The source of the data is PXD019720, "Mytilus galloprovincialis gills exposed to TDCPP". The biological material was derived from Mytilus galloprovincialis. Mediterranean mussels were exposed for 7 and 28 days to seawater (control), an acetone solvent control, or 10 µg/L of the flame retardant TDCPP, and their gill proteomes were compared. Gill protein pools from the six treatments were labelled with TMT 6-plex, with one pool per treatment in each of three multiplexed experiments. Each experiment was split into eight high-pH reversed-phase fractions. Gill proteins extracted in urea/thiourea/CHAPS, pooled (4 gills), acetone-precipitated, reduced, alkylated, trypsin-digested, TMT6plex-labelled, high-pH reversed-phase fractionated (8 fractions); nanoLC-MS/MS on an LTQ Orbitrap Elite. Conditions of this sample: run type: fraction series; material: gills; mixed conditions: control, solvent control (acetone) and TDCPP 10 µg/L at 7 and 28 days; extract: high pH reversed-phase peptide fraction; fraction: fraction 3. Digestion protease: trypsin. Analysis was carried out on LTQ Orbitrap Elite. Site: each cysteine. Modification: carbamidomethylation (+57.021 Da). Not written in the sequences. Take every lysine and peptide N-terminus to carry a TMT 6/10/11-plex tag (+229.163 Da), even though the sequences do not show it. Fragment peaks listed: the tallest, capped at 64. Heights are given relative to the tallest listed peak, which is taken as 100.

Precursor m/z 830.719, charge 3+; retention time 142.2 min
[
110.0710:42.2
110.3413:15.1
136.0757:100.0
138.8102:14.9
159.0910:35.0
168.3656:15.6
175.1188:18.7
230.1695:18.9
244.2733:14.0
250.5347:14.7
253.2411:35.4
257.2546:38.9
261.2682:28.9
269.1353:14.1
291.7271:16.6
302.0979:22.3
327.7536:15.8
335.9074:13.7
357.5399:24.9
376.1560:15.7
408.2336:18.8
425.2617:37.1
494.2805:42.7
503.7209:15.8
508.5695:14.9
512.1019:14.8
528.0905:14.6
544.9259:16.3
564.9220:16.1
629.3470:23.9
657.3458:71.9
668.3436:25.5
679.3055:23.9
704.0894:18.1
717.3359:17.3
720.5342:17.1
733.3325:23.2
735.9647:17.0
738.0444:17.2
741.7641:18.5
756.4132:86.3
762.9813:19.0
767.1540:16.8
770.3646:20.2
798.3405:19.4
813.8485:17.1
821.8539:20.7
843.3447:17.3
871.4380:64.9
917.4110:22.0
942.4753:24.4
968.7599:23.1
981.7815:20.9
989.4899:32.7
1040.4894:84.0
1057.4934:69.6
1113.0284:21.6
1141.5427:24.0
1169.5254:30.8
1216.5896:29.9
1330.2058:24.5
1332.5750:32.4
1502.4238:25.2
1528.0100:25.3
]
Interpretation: YTYVN[Deamidated]ADTYEGEWQDHLR
Match confidence: very strong
Modifications: deamidation on N5; Elemental formula: C109[13C]4H157N26[15N]O37; Calculated monoisotopic mass: 2489.1338 Da; Share of listed intensity explained: 51%; Cleavages seen: 12 of 17; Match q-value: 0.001; Neutral mass: 2489.135 Da; Order taken from the database: Y1-T2, G11-W13, Q14-D15, H16-L17
Fragment assignments: 136.0757 Imm-Y, 756.4132 b4, 1040.4894 y8, 657.3458 b3, 1057.4934 b7, 871.4380 b5, 494.2805 b2, 110.0710 Imm-H, 425.2617 y3, 159.0910 Imm-W, 1332.5750 y10, 1169.5254 y9, 668.3436 y5, 942.4753 b6, 629.3470 a3, 302.0979 internal N[Deamidated]AD, 917.4110 y15^2, 230.1695 tag ion, 408.2336 y3-NH3, 175.1188 y1, 717.3359 y11^2